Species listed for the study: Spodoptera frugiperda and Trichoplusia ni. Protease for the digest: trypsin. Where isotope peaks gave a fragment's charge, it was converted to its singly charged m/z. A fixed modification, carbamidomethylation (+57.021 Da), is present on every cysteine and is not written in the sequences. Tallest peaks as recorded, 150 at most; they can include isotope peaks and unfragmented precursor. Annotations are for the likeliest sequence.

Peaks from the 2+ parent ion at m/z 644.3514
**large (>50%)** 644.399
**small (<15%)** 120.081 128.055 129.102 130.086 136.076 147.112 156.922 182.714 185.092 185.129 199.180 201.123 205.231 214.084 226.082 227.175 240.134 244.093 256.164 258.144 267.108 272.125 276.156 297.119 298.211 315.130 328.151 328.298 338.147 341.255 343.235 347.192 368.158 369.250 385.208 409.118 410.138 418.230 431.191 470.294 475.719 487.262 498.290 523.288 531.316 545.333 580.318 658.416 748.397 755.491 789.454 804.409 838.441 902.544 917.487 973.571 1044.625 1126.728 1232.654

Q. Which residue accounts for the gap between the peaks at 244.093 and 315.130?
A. The gap comes to 71.037. The residue that fits is alanine (A), residue mass 71.037.

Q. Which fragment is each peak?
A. 129.102 (y1-H2O) | 130.086 (y1-NH3) | 147.112 (y1) | 226.082 (b2-H2O) | 244.093 (b2) | 256.164 (int(AAL)) | 297.119 (b3-H2O) | 315.130 (b3) | 341.255 (y3-H2O) | 368.158 (b4-H2O) | 470.294 (y4-H2O) | 545.333 (y5) | 658.416 (y6) | 789.454 (y7) | 902.544 (y8) | 973.571 (y9) | 1044.625 (y10)

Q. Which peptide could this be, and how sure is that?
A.
#1 ENAALMLGEVIK - very high, 99%

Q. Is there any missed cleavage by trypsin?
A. None.

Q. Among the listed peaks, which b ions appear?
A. b2 and b3.

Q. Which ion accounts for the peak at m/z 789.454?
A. m/z 789.454 represents y7, namely the last 7 residues (MLGEVIK), charge 1+.

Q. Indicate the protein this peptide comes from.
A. EIF-2-alpha kinase activator GCN1 (LOC113504678, A0A7E5WRW0, Trichoplusia ni), residues 2350 to 2361.